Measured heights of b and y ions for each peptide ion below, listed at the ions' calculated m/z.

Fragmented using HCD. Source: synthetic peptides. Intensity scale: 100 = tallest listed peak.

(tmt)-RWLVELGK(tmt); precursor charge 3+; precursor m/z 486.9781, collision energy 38
-----
193.639 10 "b1++"
217.152 2 "y2++"
273.694 4 "y3++"
286.679 10 "b2++"
343.221 18 "b3++"
376.276 18 "y1"
386.271 12 "b1"
392.755 13 "b4++"
433.297 100 "y2"
444.292 2 "y6++"
457.276 64 "b5++"
513.819 10 "b6++"
542.329 5 "b7++"
546.381 49 "y3"
572.351 2 "b2"
675.424 30 "y4"
685.435 6 "b3"
774.492 7 "y5"
784.503 6 "b4"
887.576 2 "y6"
913.546 9 "b5"
1026.630 2 "b6"
1073.656 1 "y7"
1083.651 2 "b7"
-----

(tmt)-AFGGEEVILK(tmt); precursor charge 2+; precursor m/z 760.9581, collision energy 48
-----
301.207 100 "b1"
376.276 48 "y1"
448.276 26 "b2"
489.360 24 "y2"
505.297 15 "b3"
562.319 18 "b4"
602.444 9 "y3"
691.361 36 "b5"
701.512 3 "y4"
820.404 55 "b6"
919.472 13 "b7"
1032.556 2 "b8"
-----

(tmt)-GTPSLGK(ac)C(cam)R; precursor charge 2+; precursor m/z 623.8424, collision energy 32
-----
175.119 73 "y1"
287.192 33 "b1"
335.150 8 "y2"
388.239 99 "b2"
562.277 13 "y4"
572.324 29 "b4"
685.408 26 "b5"
742.430 26 "b6"
859.445 100 "y7"
912.535 47 "b7"
960.493 10 "y8"
1072.566 18 "b8"
-----

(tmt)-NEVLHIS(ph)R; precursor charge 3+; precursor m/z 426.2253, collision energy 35
-----
175.119 12 "y1"
344.213 15 "b1"
411.737 2 "b5++"
473.256 100 "b2"
572.324 66 "b3"
685.408 26 "b4"
-----

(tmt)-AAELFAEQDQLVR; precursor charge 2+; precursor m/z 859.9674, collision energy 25
-----
175.119 33 "y1"
274.187 4 "y2"
301.207 32 "b1"
372.244 22 "b2"
387.271 5 "y3"
501.287 47 "b3"
515.330 100 "y4"
614.371 36 "b4"
630.357 5 "y5"
758.416 22 "y6"
761.440 26 "b5"
832.477 20 "b6"
887.458 9 "y7"
958.495 17 "y8"
961.519 19 "b7"
1089.578 3 "b8"
1105.564 16 "y9"
1204.605 27 "b9"
1218.648 10 "y10"
1332.663 2 "b10"
1347.690 5 "y11"
1418.727 5 "y12"
1445.747 2 "b11"
1544.816 2 "b12"
-----

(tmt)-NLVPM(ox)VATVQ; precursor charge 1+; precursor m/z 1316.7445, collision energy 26
-----
344.213 3 "b1"
457.297 16 "b2"
556.366 100 "b3"
653.418 1 "b4"
761.386 44 "y7"
800.454 6 "b5"
860.455 2 "y8"
899.522 16 "b6"
970.559 17 "b7"
1071.607 15 "b8"
1170.675 30 "b9"
-----

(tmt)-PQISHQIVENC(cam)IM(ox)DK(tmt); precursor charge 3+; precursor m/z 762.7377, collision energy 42
-----
376.276 60 "y1"
396.732 32 "b5++"
455.282 37 "b2"
460.761 100 "b6++"
491.303 17 "y2"
517.303 12 "b7++"
566.837 3 "b8++"
568.366 32 "b3"
631.359 2 "b9++"
638.338 6 "y3"
655.398 64 "b4"
751.422 2 "y4"
792.457 28 "b5"
920.515 7 "b6"
1033.599 2 "b7"
-----

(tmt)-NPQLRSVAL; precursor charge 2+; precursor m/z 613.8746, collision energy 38
-----
132.102 10 "y1"
203.139 17 "y2"
344.213 100 "b1"
389.239 1 "y4"
419.758 32 "b5++"
441.266 5 "b2"
442.272 5 "y8++"
463.274 14 "b6++"
512.809 19 "b7++"
545.341 5 "y5"
548.327 21 "b8++"
569.324 38 "b3"
658.425 7 "y6"
682.409 15 "b4"
786.483 3 "y7"
883.536 77 "y8"
-----

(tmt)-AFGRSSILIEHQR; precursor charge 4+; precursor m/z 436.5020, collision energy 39
-----
175.119 63 "y1"
220.622 20 "y3++"
285.143 4 "y4++"
301.207 19 "b1"
303.178 49 "y2"
331.203 10 "b4++"
374.719 10 "b5++"
398.227 3 "y6++"
418.235 89 "b6++"
440.236 72 "y3"
448.276 8 "b2"
474.777 100 "b7++"
531.319 84 "b8++"
569.279 57 "y4"
587.861 11 "b9++"
648.363 4 "y11++"
652.382 10 "b10++"
682.363 21 "y5"
721.897 4 "y12++"
795.447 5 "y6"
835.462 4 "b6"
948.546 6 "b7"
1061.630 4 "b8"
-----